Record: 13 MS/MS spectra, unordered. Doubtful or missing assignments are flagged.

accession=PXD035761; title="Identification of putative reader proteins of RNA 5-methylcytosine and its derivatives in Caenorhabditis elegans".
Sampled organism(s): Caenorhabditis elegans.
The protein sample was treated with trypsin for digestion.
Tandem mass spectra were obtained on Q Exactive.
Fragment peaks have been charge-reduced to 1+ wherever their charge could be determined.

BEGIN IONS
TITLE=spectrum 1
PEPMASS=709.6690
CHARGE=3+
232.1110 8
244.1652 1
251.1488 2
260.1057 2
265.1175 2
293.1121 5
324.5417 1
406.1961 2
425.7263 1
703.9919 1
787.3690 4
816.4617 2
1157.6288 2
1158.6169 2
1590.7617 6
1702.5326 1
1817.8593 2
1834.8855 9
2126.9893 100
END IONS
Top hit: YELMPNEERDRVEYQR
Posterior probability: 90%
Mods: none
Formula: C90H139N27O31S
Bonds covered: 4 of 15
Explained peaks: 2126.9893 = precursor, 1834.8855 = y14, 1590.7617 = y12, 293.1121 = b2, 787.3690 = y12-NH3++, 1817.8593 = y14-NH3, 265.1175 = a2, 406.1961 = b3, 425.7263 = y6++, 703.9919 = precursor-NH3+++

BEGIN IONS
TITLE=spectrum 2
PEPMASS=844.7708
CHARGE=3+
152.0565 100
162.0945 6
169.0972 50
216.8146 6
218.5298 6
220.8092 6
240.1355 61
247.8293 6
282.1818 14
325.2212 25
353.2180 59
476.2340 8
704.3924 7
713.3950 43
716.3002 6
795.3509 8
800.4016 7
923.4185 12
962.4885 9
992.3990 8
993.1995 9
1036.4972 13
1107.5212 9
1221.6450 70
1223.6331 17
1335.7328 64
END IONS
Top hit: IRVEDVTQSVANLALQFGDDDVK
Posterior probability: 60%
Also possible: something unlisted (40%)
Explained peaks: 713.3950 = b13++, 1036.4972 = y9, 923.4185 = y8, 1107.5212 = y10, 795.3509 = y7, 476.2340 = y4, 704.3924 = b13-H2O++

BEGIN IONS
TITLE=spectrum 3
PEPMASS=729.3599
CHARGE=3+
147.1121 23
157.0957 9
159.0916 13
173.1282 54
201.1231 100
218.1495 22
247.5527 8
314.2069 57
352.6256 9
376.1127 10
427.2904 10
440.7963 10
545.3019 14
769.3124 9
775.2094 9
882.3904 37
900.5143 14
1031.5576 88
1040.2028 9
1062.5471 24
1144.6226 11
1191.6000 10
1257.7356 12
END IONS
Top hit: SPPEGWDLIEPTLEQFEAK
Posterior probability: 90%
Mods: none
Formula: C100H148N22O33
Bonds covered: 6 of 18
Explained peaks: 201.1231 = y2-NH3, 882.3904 = b8, 1062.5471 = y9, 147.1121 = y1, 218.1495 = y2, 159.0916 = imm W, 1191.6000 = y10, 769.3124 = b7, 157.0957 = a2

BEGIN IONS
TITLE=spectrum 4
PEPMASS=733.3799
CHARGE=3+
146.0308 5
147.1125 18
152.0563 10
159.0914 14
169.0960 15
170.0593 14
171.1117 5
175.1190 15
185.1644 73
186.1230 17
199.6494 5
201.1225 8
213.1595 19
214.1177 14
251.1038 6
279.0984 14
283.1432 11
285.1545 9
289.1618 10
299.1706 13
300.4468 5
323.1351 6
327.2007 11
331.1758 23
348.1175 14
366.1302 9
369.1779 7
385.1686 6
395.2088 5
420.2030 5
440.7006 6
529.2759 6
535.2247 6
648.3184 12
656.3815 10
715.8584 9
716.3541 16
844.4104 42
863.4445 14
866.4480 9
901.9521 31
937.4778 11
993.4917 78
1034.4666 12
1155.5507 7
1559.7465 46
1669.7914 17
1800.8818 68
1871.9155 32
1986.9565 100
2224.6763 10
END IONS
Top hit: LVNALQELMENTADEPVRR
Posterior probability: 99%
Mods: none
Formula: C92H156N28O32S
Bonds covered: 9 of 18
Explained peaks: 993.4917 = y17++, 185.1644 = a2, 1800.8818 = y15, 1559.7465 = y13, 844.4104 = y14++, 1871.9155 = y16, 213.1595 = b2, 1669.7914 = y14-H2O, 186.1230 = internal VN-CO, 175.1190 = y1, 214.1177 = internal VN, 299.1706 = internal NAL, 327.2007 = b3, 656.3815 = y5, 285.1545 = internal VNA, 715.8584 = y12++, 529.2759 = y9++

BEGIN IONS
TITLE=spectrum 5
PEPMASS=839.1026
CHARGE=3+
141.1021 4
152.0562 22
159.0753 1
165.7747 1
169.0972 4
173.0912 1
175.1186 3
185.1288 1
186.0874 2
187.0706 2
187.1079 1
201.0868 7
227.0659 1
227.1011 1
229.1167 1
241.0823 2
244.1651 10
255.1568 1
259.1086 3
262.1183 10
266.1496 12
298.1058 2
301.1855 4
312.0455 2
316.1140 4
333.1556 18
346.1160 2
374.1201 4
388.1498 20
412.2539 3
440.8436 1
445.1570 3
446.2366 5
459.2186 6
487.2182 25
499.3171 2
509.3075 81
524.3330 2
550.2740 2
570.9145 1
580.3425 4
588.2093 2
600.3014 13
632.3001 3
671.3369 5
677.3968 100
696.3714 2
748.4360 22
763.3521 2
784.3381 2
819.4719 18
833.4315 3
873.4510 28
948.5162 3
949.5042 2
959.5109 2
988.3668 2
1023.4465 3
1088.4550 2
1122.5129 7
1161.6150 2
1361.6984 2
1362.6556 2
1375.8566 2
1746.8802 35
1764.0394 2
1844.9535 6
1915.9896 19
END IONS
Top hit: [Gln->pyro-Glu]-QFEVIAVPTSVAEASGIHGDHLVR
Posterior probability: 99%
Mods: cyclisation to pyroglutamate on the N-terminus
Formula: C112H175N31O35
Bonds covered: 12 of 23
Explained peaks: 873.4510 = y17++, 487.2182 = b4, 388.1498 = b3, 1915.9896 = y19, 600.3014 = b5, 1844.9535 = y18, 671.3369 = b6, 175.1186 = y1, 259.1086 = b2, 833.4315 = y7, 524.3330 = y4, 1361.6984 = y13, 1161.6150 = y11, 949.5042 = y19-H2O++, 696.3714 = y6

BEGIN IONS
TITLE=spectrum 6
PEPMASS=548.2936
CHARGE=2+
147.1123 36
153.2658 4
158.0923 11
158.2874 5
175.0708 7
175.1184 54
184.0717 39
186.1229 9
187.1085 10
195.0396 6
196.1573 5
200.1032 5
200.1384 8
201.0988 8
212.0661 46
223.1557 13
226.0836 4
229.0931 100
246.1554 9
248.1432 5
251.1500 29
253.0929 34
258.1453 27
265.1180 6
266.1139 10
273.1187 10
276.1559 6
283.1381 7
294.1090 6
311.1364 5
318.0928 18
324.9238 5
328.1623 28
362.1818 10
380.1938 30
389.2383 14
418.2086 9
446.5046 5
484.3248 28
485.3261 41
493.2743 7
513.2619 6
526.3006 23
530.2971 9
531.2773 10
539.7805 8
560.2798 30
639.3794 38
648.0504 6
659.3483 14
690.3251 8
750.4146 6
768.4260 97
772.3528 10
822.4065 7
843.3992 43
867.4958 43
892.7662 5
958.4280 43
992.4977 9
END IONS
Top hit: NNVELHIEK
Posterior probability: 99%
Mods: none
Formula: C47H78N14O16
Bonds covered: 7 of 8
Explained peaks: 229.0931 = b2, 768.4260 = y6, 212.0661 = b2-NH3, 867.4958 = y7, 639.3794 = y5, 147.1123 = y1, 380.1938 = internal ELH, 251.1500 = internal LH, 328.1623 = b3, 258.1453 = y2-H2O, 526.3006 = y4, 389.2383 = y3, 223.1557 = internal LH-CO, 362.1818 = internal ELH-H2O, 690.3251 = b6-NH3, 539.7805 = precursor-NH3++, 201.0988 = a2, 493.2743 = internal ELHI, 750.4146 = y6-H2O, 276.1559 = y2, 311.1364 = b3-NH3

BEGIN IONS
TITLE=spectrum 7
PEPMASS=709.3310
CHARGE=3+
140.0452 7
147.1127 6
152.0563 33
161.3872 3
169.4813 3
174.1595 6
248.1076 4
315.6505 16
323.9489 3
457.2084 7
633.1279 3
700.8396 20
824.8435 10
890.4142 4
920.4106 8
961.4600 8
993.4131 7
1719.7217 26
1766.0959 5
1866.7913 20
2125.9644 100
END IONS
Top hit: RRDSDAPDSDQEFEAFIK
Posterior probability: 90%
Mods: none
Formula: C90H136N26O34
Bonds covered: 6 of 17
Explained peaks: 2125.9644 = precursor, 1719.7217 = b15, 1866.7913 = b16, 315.6505 = b5++, 824.8435 = b14++, 457.2084 = b8++, 147.1127 = y1

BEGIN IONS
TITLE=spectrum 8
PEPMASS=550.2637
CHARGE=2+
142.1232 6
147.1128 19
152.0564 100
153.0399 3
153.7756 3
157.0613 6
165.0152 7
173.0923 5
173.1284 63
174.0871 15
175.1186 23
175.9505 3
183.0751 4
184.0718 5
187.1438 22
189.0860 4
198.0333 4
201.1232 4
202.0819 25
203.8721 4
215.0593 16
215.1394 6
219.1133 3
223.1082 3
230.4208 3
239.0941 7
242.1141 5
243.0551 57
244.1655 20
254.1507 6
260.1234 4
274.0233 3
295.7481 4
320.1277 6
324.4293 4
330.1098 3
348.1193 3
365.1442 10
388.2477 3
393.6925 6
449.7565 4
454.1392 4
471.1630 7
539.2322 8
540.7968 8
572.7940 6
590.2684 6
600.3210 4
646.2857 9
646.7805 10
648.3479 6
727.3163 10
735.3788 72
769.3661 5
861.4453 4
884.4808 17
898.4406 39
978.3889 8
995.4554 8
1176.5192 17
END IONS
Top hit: NSYSVMSGVR
Posterior probability: 90%
Mods: none
Formula: C45H74N14O16S
Bonds covered: 4 of 9
Explained peaks: 735.3788 = y7, 898.4406 = y8, 202.0819 = b2, 175.1186 = y1, 174.0871 = a2, 365.1442 = b3, 648.3479 = y6, 184.0718 = b2-H2O, 348.1193 = b3-NH3

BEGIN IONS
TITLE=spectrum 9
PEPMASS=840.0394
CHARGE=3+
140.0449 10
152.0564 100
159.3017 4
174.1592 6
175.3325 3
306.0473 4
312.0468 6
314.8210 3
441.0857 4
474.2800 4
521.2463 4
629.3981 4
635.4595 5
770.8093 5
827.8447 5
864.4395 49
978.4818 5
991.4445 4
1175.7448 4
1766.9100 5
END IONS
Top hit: DNTDAHQLTYDEHNPFVVC[Carbamidomethyl]SR
Posterior probability: 60%
Also possible: something unlisted (40%)
Explained peaks: 864.4395 = y7, 827.8447 = b14++, 978.4818 = y8, 770.8093 = b13++, 521.2463 = y4

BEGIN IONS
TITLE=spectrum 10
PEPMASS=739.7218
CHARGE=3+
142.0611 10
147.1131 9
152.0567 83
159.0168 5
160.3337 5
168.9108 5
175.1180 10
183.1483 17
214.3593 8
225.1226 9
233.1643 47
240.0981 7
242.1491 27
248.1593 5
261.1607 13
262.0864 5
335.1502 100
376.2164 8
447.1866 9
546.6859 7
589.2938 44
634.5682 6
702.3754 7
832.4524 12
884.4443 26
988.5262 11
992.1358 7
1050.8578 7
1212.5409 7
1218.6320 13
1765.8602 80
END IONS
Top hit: LQPLPQSPHESSTILPGNSSK
Posterior probability: 90%
Mods: none
Formula: C96H157N27O33
Bonds covered: 5 of 20
Explained peaks: 1765.8602 = y17, 589.2938 = y6, 242.1491 = b2, 147.1131 = y1, 225.1226 = b2-NH3, 702.3754 = y7

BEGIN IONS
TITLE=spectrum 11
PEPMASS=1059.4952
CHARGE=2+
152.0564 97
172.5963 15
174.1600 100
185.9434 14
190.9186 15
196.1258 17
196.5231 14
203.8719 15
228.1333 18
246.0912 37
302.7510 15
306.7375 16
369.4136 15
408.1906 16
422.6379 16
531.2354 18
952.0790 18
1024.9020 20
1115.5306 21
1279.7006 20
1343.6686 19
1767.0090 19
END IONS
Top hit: MNLSDDVDLEDWVARPDK
Posterior probability: 60%
Also possible: something unlisted (40%)
Explained peaks: 246.0912 = b2, 1115.5306 = y9, 1343.6686 = y11

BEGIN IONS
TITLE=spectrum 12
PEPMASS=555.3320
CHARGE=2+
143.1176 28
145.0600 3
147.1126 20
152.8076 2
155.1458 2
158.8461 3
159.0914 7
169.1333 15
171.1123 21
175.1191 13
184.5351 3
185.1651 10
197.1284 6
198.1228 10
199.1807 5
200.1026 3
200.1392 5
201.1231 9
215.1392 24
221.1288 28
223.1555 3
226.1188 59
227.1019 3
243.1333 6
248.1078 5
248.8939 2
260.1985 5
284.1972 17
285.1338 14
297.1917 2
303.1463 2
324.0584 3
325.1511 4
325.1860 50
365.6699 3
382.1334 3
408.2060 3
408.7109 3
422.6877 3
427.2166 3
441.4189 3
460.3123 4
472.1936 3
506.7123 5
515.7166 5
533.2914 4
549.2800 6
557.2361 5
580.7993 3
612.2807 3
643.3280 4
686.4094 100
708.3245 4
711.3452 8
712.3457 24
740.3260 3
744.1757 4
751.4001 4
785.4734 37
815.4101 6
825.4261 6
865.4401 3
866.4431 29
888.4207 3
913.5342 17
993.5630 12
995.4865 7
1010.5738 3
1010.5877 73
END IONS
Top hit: VPQVPETVLK
Posterior probability: 99%
Mods: none
Formula: C51H88N12O15
Bonds covered: 8 of 9
Explained peaks: 686.4094 = y6, 1010.5877 = y9, 226.1188 = internal PQ, 325.1860 = b3, 785.4734 = y7, 147.1126 = y1, 913.5342 = y8, 169.1333 = a2, 993.5630 = y9-NH3, 198.1228 = internal PQ-CO, 201.1231 = internal TV, 197.1284 = b2, 260.1985 = y2, 460.3123 = y4, 751.4001 = b7, 427.2166 = internal VPET, 227.1019 = internal PE, 297.1917 = a3

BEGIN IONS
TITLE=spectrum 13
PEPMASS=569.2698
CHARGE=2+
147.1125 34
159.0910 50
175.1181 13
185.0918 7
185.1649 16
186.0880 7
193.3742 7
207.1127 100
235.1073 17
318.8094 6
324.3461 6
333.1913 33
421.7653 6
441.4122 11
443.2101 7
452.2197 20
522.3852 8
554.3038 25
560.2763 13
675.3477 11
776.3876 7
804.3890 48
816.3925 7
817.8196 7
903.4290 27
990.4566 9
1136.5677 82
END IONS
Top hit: SFSFDHLER
Posterior probability: 99%
Mods: none
Formula: C51H72N14O16
Bonds covered: 4 of 8
Explained peaks: 207.1127 = a2, 903.4290 = y7, 554.3038 = y4, 452.2197 = y7++, 235.1073 = b2, 175.1181 = y1, 816.3925 = y6, 443.2101 = y7-H2O++